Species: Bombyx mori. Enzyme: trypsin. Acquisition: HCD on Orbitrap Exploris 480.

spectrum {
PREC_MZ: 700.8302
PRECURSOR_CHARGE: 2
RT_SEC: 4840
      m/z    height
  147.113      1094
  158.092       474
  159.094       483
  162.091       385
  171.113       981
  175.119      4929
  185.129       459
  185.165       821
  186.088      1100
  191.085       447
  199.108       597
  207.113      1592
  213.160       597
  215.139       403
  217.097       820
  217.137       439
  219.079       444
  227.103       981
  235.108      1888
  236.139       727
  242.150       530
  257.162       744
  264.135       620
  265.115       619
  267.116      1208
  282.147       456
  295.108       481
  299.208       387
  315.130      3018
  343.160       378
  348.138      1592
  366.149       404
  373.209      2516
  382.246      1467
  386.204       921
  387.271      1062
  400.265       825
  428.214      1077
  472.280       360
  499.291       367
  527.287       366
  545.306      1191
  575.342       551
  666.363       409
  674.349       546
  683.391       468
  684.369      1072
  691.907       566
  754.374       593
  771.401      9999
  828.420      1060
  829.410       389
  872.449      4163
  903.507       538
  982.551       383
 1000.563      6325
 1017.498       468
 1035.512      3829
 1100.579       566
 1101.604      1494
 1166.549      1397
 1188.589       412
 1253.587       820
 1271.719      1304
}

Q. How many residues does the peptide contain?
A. Its length is 11 residues.

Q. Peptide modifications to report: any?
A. No modification to report.

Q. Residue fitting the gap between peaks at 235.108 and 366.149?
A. The interval measures 131.041 and matches methionine (M), residue mass 131.040.

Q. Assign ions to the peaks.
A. 175.119: y_1, 545.306: y_4, 674.349: y_5, 771.401: y_6, 386.204: y_6^2+, 872.449: y_7, 1035.512: y_8, 1166.549: y_9, 1253.587: y_10, 235.108: b_2, 366.149: b_3, 158.092: y_1-NH3, 754.374: y_6-NH3, 428.214: y_7-NH3^2+, 1017.498: y_8-H2O, 217.097: b_2-H2O, 348.138: b_3-H2O, 207.113: a_2, 171.113: internal TP-CO, 191.085: internal SM-CO, 199.108: internal TP, 219.079: internal SM, 227.103: internal PE, 242.150: internal LQ

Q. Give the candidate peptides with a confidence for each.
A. {"FSMYTPELQER": "confident, 99%"}
Likely also present: KGLTPSQIGVMLR (2+, m/z 700.41): 299.208: b_3, 903.507: y_8, 1000.563: y_9, 1101.604: y_10, 1271.719: y_12